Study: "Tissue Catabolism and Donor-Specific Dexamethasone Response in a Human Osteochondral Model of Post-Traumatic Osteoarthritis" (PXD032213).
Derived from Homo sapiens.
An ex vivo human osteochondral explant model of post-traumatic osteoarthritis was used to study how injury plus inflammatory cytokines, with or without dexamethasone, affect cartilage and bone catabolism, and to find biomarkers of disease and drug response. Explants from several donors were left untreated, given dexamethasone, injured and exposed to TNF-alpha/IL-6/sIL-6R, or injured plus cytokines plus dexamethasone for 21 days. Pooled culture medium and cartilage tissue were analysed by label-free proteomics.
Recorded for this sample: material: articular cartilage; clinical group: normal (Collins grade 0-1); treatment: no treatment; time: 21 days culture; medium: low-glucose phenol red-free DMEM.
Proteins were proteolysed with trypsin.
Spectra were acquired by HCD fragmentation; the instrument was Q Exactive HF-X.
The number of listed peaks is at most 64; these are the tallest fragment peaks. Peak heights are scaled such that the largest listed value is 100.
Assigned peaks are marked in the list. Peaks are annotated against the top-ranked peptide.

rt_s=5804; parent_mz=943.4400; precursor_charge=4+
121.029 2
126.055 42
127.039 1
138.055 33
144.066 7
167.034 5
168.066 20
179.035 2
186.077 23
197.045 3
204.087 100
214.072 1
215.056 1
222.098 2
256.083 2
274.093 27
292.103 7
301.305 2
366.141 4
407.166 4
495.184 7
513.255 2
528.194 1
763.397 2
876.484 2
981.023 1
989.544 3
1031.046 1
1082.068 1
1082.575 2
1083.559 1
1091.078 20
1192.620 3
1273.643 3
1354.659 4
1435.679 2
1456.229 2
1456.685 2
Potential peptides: no peptide assigned
Neutral mass: 3769.731 Da